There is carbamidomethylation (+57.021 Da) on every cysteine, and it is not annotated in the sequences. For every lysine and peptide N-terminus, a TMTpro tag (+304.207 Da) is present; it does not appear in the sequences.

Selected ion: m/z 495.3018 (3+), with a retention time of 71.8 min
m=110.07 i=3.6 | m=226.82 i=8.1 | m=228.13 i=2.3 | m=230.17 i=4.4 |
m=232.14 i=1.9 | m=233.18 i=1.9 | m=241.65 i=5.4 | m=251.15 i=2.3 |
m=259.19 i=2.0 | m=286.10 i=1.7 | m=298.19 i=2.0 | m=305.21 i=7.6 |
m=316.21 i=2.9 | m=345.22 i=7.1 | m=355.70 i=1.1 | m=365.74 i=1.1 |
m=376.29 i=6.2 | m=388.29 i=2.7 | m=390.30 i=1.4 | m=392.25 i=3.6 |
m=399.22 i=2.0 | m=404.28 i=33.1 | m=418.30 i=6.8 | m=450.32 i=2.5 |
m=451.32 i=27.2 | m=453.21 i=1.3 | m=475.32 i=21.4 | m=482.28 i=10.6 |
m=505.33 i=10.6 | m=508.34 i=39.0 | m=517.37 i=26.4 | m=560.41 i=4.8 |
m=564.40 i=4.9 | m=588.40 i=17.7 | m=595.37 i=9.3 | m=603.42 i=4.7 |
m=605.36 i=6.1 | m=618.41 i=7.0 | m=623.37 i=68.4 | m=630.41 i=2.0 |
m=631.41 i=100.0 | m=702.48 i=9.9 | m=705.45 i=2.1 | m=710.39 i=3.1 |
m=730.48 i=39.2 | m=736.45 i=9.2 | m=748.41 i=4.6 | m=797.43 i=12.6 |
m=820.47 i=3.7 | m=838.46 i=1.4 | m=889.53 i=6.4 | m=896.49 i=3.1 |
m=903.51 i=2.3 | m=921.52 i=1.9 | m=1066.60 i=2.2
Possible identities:
  IGIVSDIHIGR, very strong
Theoretical neutral mass: 1482.8843 Da | Precursor error: -0.5 ppm | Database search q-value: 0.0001 | Species: Bdellovibrio bacteriovorus | Precursor neutral mass: 1482.884 Da
Ions assigned: 110.07 = immonium H, 232.14 = y2, 241.65 = y4^2, 298.19 = y5^2, 305.21 = tag ion, 345.22 = y3, 355.70 = y6^2, 390.30 = a1, 399.22 = y7^2, 418.30 = b1, 453.21 = internal SDIH, 475.32 = b2, 482.28 = y4, 560.41 = a3, 588.40 = b3, 595.37 = y5, 710.39 = y6, 797.43 = y7, 889.53 = b6, 896.49 = y8, 1066.60 = y10

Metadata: Organism: Bdellovibrio bacteriovorus HD100. Sample conditions: strain: HD100 and K-12 MG1655; material: cell pellet; genotype: wild type; medium: Ca/HEPES buffer. Proteins were digested with trypsin. Instrument used: Orbitrap Fusion Lumos.